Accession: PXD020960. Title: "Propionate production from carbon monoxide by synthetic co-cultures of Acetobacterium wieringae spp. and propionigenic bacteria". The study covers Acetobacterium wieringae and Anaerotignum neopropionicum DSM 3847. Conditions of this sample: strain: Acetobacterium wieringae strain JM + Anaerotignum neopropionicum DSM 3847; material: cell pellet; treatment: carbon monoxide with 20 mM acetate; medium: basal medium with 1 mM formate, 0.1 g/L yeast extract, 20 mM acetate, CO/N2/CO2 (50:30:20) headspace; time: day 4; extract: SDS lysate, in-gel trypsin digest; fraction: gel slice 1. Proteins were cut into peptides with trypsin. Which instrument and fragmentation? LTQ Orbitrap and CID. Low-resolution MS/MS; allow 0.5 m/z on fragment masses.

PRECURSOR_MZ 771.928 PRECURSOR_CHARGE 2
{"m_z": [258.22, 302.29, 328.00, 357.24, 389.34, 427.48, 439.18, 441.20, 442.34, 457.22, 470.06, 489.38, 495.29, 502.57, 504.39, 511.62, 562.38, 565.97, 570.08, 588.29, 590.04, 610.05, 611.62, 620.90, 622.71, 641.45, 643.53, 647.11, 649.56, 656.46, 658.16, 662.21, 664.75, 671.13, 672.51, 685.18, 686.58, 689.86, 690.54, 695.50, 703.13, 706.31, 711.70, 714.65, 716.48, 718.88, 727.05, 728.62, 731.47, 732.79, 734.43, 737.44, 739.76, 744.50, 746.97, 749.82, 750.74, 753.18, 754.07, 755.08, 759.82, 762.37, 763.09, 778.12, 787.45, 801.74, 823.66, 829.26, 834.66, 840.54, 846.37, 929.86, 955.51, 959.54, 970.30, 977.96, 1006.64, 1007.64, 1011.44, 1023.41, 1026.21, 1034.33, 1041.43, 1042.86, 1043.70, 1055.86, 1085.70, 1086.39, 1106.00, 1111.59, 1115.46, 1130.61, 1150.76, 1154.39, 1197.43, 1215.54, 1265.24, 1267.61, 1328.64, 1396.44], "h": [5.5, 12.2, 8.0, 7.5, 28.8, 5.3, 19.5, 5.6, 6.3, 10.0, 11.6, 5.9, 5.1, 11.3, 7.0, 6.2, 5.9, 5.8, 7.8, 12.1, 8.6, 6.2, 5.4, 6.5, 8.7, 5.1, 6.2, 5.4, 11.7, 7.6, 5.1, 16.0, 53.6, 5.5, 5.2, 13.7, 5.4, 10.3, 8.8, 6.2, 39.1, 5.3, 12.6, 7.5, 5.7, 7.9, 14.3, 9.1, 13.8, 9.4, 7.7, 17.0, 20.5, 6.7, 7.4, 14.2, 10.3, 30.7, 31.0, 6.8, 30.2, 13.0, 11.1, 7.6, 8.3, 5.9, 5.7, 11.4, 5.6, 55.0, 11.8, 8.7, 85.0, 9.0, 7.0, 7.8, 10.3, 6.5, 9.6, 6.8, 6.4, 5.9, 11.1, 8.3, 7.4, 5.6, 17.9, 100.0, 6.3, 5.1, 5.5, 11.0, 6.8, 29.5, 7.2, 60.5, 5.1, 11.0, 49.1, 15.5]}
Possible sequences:
  TILEMDPQIILEK (99%)
Mods: none | Molecular formula: C69H119N15O22S | Matched intensity: 45% | Bonds covered: 8 of 12 | Observed mass: 1541.841 Da | Residues whose order the peaks leave open: T1-I2, P7-I9, E12-K13
Fragment ions:
b3: 328.00
y3: 389.34
b4-H2O: 439.18
b4: 457.22
b5-H2O: 570.08
b5: 588.29
y11 2+: 664.75
b6-H2O: 685.18
b6: 703.13
parent-H2O 2+: 763.09
y7: 840.54
y8: 955.51
b9-H2O: 1023.41
b9: 1041.43
y9: 1086.39
b10: 1154.39
y10: 1215.54
b11: 1267.61
y11: 1328.64